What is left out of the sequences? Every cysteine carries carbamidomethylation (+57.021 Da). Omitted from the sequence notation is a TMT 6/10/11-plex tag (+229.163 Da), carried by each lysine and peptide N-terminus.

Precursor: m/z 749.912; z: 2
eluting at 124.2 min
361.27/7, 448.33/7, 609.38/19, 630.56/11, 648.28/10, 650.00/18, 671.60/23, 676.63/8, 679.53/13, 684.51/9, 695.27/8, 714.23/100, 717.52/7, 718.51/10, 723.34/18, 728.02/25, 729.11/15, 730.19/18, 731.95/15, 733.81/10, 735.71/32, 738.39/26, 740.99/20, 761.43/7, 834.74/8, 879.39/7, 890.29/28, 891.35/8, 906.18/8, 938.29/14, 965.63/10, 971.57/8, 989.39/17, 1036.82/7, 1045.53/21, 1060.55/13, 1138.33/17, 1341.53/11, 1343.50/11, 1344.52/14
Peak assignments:
m/z 890.29: b6
m/z 738.39: y6
m/z 740.99: parent-H2O++
m/z 609.38: y5
m/z 989.39: b7
m/z 1138.33: y10
m/z 938.29: y8
m/z 1060.55: b8
m/z 648.28: b4
m/z 971.57: b7-H2O
m/z 891.35: b6 isotope
m/z 761.43: b5
m/z 448.33: b2
ID: MSLSLEVATYR
P(correct): 99%
Close rivals: none close
Mods: only the fixed ones; Theoretical neutral mass: 1497.8064 Da; Intensity explained: 30%; Bond coverage: 8 of 10; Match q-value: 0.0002; Observed mass: 1497.809 Da; Order taken from the database: T9-R11

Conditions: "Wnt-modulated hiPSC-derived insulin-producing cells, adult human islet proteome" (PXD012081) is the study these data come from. Taxonomy: Homo sapiens. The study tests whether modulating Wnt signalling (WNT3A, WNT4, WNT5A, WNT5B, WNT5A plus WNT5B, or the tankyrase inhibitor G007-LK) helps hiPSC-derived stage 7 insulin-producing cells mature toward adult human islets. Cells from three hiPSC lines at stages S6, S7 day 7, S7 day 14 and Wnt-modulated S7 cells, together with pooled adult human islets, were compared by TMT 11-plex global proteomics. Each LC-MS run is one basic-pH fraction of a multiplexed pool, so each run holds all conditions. Digestion: trypsin. Instrument: Orbitrap Fusion (fragmentation by CID). Fragment tolerance: 0.5 m/z.